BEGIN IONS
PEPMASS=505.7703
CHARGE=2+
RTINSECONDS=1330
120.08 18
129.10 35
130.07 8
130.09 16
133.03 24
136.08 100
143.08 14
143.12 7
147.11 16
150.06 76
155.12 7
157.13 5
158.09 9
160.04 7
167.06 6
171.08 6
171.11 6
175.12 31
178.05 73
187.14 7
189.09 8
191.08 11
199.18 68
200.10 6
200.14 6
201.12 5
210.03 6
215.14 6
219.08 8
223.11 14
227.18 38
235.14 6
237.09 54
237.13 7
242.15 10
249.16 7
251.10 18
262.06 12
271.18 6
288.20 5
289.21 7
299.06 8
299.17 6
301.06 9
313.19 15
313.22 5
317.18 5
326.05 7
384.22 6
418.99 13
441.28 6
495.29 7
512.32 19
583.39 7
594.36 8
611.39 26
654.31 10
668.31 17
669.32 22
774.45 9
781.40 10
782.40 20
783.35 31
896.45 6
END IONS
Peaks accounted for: 136.08 [imm Y] | 150.06 [y1] | 200.14 [b2] | 219.08 [y2-H2O] | 237.09 [y2] | 299.17 [int(QAV)] | 313.19 [int(ALQ)] | 313.22 [b3] | 441.28 [b4] | 495.29 [b5-NH3] | 512.32 [b5] | 583.39 [a6] | 594.36 [b6-NH3] | 611.39 [b6] | 774.45 [b7]
Peptide call: KALQAVYSM 99%
Molecular formula: C45H75N11O13S | Mass error: -0.6 ppm | Bond coverage: 7 of 8 | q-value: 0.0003 | Species: Homo sapiens | Specificity: one end was not made by the enzyme

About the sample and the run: Organism of origin: Homo sapiens. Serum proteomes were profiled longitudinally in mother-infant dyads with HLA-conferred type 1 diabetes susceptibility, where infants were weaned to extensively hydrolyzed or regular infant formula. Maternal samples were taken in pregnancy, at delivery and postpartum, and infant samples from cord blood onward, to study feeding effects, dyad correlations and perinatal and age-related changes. The sample: material: serum; clinical group: HLA-conferred type 1 diabetes risk; time: time of delivery. Enzyme: trypsin. Instrument = Q Exactive HF; fragmentation = HCD.